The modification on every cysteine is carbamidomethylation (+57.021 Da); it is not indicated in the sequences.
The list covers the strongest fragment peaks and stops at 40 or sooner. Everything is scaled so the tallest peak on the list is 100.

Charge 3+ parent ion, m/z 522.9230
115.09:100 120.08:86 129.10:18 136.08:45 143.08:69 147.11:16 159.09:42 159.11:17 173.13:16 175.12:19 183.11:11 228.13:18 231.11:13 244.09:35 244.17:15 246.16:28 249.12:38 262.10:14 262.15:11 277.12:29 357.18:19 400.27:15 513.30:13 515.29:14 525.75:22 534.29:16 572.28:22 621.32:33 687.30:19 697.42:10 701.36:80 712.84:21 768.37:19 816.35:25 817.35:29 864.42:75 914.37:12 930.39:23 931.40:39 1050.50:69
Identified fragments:
ion	m/z
y1	147.11
y2	244.17
y3	400.27
y4	515.29
y6	701.36
y7	864.42
y8	1050.50
y8(2+)	525.75
y12(2+)	712.84
b2	143.08
y1-H2O	129.10
a2	115.09
SSS-H2O internal	244.09
SSS internal	262.10
imm. Y	136.08
imm. W	159.09
Proposed sequence: AASSSIWYGEDRPK
Conf.: high, 99%
PTMs: none; Molecular formula: C69H103N19O23; Mass error: -0.2 ppm; Cleavages seen: 8 of 13; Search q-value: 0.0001

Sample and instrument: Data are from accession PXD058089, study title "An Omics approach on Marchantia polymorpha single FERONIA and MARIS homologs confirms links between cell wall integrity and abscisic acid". The sample was sourced from Marchantia polymorpha. Experimental condition: run type: fraction series; material: thallus with rhizoids; pooled conditions: Tak-1, Tak-2, Mpfer-1, Mpmri-1; extract: strong cation exchange fractionation; fraction: SCX fraction 7. Protease used: trypsin. Peptides were fragmented with HCD and the spectra were recorded on Q Exactive Plus.